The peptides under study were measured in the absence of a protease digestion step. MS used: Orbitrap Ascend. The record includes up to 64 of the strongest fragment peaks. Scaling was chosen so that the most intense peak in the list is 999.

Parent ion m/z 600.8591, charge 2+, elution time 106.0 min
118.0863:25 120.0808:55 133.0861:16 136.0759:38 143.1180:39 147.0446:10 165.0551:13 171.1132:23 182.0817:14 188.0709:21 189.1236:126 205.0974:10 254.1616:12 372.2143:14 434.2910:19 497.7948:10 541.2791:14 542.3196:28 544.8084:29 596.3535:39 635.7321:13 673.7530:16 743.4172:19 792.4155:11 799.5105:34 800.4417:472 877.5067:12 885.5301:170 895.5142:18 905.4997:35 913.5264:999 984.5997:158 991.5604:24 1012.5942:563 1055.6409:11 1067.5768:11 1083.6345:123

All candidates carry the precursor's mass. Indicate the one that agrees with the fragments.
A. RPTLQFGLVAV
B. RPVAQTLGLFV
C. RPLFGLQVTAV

Final answer: A, RPTLQFGLVAV. b and y ions matched to peaks: 11 for A, 4 for B and 6 for C.

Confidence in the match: firm
Peak identities: 118.0863 is y1 | 120.0808 is F immonium | 171.1132 is y2-H2O | 189.1236 is y2 | 205.0974 is internal FG | 254.1616 is b2 | 372.2143 is b6++ | 497.7948 is b9-H2O++ | 542.3196 is b10++ | 596.3535 is b5 | 743.4172 is b6 | 800.4417 is b7 | 885.5301 is a8 | 895.5142 is b8-H2O | 913.5264 is b8 | 984.5997 is a9 | 1012.5942 is b9 | 1055.6409 is a10 | 1083.6345 is b10